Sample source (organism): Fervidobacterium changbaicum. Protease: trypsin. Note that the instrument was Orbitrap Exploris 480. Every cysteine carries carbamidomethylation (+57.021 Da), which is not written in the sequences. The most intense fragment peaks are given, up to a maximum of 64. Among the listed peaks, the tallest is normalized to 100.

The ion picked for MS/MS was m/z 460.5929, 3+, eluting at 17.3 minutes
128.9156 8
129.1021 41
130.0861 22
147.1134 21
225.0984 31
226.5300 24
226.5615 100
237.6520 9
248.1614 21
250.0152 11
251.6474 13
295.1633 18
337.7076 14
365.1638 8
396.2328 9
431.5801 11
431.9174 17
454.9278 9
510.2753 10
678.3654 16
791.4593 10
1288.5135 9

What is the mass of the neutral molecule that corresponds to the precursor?
1378.757 Da, calculated as (m/z − 1.00728) × 3.

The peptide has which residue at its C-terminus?
That is lysine (K).

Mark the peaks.
ion	m/z
y1-H2O	129.10
y1-NH3	130.09
y1	147.11
b2	225.10
y2	248.16
b5^2+	295.16
y7^2+	396.23
b9^2+	510.28
y6	678.37
y7	791.46

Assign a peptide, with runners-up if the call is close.
SHKVHITDTLTK
Chance of being right: 99%

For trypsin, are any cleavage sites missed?
Uncut after K3; total 1.

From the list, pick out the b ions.
b2, b5 and b9.

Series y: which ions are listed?
y1, y2, y6 and y7.